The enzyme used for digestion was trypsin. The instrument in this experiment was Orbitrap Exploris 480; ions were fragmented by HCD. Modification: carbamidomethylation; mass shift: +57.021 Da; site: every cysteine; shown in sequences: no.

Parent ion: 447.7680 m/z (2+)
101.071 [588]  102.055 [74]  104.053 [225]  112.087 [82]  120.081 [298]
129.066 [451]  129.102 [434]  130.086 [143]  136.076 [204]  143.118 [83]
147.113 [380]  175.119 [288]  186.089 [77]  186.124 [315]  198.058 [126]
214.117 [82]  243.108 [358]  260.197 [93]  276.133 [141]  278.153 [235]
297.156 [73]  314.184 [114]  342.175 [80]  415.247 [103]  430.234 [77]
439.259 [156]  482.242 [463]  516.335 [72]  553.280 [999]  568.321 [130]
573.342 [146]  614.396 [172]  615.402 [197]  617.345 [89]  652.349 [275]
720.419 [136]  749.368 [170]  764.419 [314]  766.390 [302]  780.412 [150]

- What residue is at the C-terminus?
  Arginine (R).

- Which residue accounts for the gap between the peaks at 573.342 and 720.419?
  Delta = 147.077; match: phenylalanine (F) (residue mass 147.068).

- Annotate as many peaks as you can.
  immonium R-17 at 112.087, immonium F at 120.081, a2 at 143.118, y1 at 175.119, prec-17^2+ at 439.259, y4 at 568.321, b5 at 573.342, b6 at 720.419, y6-17 at 764.419

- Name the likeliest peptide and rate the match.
  IGRFVFR
Confidence: high, 95%
Alternatives: -
Probably mixed in: GANVAGFMK, charge 2, m/z 447.73; its peaks: b2 at 129.066, y1 at 147.113, b3 at 243.108, y2 at 278.153, b4 at 342.175, y4 at 482.242, y5 at 553.280, y6 at 652.349, y7 at 766.390